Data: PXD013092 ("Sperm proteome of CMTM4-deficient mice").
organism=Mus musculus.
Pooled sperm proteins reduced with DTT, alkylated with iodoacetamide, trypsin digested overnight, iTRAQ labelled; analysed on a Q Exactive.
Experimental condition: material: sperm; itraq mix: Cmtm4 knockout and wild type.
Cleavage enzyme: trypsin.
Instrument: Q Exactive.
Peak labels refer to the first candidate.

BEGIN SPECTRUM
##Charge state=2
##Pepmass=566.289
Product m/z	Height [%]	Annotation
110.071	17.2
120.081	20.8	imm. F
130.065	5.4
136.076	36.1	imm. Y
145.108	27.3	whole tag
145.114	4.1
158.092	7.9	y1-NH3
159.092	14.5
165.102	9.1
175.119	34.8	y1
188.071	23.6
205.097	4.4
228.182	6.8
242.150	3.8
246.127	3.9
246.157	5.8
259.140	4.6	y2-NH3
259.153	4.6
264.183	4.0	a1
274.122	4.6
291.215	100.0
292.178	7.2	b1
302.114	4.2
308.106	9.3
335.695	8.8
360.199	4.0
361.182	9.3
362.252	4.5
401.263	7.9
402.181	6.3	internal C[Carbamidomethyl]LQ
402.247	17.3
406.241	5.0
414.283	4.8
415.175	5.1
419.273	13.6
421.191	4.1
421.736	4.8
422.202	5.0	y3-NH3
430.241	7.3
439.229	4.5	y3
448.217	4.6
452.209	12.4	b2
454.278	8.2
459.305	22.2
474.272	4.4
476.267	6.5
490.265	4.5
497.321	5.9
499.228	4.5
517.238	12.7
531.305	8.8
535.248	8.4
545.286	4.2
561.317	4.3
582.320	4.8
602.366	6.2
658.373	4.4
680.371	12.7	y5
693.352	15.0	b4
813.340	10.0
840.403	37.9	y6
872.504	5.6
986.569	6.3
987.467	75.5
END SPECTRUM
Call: [iTRAQ4plex]-FC[Carbamidomethyl]LQYTR, near certain
Mods: an iTRAQ 4-plex tag on the N-terminus and carbamidomethylation on C2
Calculated mass: 1130.5664 Da
Bonds covered: 4 of 6
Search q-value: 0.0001
Neutral mass: 1130.563 Da
Residues whose order the peaks leave open: L3-Q4, Y5-T6